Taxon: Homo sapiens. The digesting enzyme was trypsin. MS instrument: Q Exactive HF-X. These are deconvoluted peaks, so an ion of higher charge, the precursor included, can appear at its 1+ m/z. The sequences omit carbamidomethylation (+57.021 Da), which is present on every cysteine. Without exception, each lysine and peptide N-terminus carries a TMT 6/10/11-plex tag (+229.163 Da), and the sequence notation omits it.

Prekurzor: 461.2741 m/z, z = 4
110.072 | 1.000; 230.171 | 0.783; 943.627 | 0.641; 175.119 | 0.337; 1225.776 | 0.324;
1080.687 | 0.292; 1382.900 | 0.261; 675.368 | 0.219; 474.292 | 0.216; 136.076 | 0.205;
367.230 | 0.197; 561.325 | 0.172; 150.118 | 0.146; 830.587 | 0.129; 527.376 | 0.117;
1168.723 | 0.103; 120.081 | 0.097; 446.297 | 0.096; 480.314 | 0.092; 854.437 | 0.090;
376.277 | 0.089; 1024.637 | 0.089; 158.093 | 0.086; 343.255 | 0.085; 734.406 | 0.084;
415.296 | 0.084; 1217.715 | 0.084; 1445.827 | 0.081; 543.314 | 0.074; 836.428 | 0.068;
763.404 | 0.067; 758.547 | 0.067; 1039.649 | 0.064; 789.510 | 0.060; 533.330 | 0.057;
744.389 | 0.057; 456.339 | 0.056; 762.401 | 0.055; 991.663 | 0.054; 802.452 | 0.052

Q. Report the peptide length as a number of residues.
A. Residues: 12.

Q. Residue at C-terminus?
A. Residue: arginine (R).

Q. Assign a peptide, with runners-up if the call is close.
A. PFSNSHNALKLR - 99%

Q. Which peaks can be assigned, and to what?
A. 110.072: imm H, 120.081: imm F, 158.093: y1-NH3, 175.119: y1, 230.171: cleaved tag, 415.296: y5^2, 446.297: a2, 474.292: b2, 533.330: a3, 543.314: b3-H2O, 561.325: b3, 675.368: b4, 734.406: a5, 744.389: b5-H2O, 758.547: y4, 762.401: b5, 943.627: y6, 1080.687: y7

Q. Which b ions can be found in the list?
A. b2, b3, b4 and b5.